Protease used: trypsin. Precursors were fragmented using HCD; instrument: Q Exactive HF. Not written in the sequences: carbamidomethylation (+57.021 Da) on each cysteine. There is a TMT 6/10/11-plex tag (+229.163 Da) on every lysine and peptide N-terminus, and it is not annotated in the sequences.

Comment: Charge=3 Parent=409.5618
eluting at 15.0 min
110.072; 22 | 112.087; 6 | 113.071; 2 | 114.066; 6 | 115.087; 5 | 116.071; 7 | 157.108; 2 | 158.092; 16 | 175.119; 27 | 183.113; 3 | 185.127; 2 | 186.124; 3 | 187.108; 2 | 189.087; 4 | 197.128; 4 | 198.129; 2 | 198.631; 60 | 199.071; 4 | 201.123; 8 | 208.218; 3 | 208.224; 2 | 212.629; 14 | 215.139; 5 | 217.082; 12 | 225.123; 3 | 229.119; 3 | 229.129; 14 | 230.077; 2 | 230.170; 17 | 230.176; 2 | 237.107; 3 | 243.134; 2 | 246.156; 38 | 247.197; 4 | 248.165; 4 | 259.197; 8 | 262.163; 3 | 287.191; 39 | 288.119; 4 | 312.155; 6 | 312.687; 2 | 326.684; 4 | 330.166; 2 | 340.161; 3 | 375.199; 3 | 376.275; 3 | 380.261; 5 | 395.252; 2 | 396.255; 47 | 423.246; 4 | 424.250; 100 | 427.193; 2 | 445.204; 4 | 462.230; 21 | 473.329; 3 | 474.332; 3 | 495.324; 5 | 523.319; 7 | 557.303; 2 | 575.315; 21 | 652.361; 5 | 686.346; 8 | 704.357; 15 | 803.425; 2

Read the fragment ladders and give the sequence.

The precursor ion at m/z 409.5618 carries charge 3+, so its neutral mass is 1225.664 Da.

y ions: C-terminus first, starting mass water plus a proton (19.018):
y1 175.119: +156.101 = R
y2 246.156: +71.037 = A
y3 375.199: +129.043 = E
y4 462.230: +87.031 = S
y5 575.315: +113.085 = L/I
y6 704.357: +129.042 = E
y7 803.425: +99.068 = V
From the final y ion to the whole peptide (MH+): 423.25 = tentatively G + H, after taking off the terminal +229.16, order unknown

Start at 1.007 (a proton) and follow the b series from the N-terminus:
b1 287.191: +286.184 = G with the terminal +229.16
b2 424.250: +137.059 = H
b3 523.319: +99.069 = V
b4 652.361: +129.042 = E

The match is GHVELSEAR (calculated mass 1225.662 Da). Telling L from I takes more than these masses.

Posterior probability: 99%
Ions assigned: {"110.072": "imm. H", "112.087": "imm. R-NH3", "157.108": "y1-H2O+", "158.092": "y1-NH3+", "175.119": "y1+", "183.113": "int(LS-H2O)", "189.087": "int(SE-CO)", "199.071": "int(SE-H2O)", "201.123": "int(LS)", "212.629": "b2++", "215.139": "int(EL-CO)", "217.082": "int(SE)", "225.123": "int(EL-H2O)", "229.119": "int(VE)", "229.129": "y2-NH3+", "230.170": "cleaved tag", "243.134": "int(EL)", "246.156": "y2+", "259.197": "a1+", "262.163": "b3++", "287.191": "b1+", "288.119": "int(SEA)", "312.155": "int(ELS-H2O)", "326.684": "b4++", "330.166": "int(ELS)", "375.199": "y3+", "396.255": "a2+", "424.250": "b2+", "445.204": "y4-NH3+", "462.230": "y4+", "495.324": "a3+", "523.319": "b3+", "557.303": "y5-H2O+", "575.315": "y5+", "652.361": "b4+", "686.346": "y6-H2O+", "704.357": "y6+", "803.425": "y7+"}